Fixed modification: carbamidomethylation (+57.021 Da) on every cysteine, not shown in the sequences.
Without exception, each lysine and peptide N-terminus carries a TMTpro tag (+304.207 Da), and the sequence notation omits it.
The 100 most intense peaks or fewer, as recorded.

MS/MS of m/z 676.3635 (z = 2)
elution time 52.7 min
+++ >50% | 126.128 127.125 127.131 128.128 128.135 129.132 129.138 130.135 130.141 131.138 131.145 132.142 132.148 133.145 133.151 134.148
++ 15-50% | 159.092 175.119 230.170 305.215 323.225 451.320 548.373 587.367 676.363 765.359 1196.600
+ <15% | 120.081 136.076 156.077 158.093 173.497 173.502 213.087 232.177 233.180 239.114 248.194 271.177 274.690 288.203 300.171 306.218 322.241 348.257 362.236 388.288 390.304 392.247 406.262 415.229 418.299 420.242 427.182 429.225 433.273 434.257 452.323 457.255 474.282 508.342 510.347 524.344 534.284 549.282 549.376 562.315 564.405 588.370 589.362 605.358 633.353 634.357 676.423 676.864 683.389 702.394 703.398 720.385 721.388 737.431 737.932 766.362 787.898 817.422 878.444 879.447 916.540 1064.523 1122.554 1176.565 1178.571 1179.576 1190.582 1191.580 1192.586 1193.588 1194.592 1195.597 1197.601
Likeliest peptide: TEDDIWIR
Probability: 0.55
Next best: TEDDIIWR (confidence 0.20)
The peaks leave doubt about the order of one residue pair.
Annotation (first sequence):
175.12 → y1
288.20 → y2
474.28 → y3
587.37 → y4
702.39 → y5
817.42 → y6
406.26 → b1
765.36 → b4
878.44 → b5
1064.52 → b6
158.09 → y1-17
271.18 → y2-17
457.26 → y3-17
676.36 → precursor^2
159.09 → imm(W)
305.22 → tag ion
126.13 → reporter
127.13 → reporter
127.13 → reporter
128.13 → reporter
128.14 → reporter
129.13 → reporter
129.14 → reporter
130.14 → reporter
130.14 → reporter
131.14 → reporter
131.15 → reporter
132.14 → reporter
132.15 → reporter
133.15 → reporter
133.15 → reporter
134.15 → reporter
306.22 → tag ion+i
588.37 → y4+i
676.86 → precursor^2+i
703.40 → y5+i
766.36 → b4+i
879.45 → b5+i

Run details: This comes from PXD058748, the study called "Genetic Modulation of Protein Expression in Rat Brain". In terms of species, the sample is from Rattus norvegicus. Sample conditions: material: whole brain. Protease: trypsin. Instrument and fragmentation method: Orbitrap Fusion, HCD.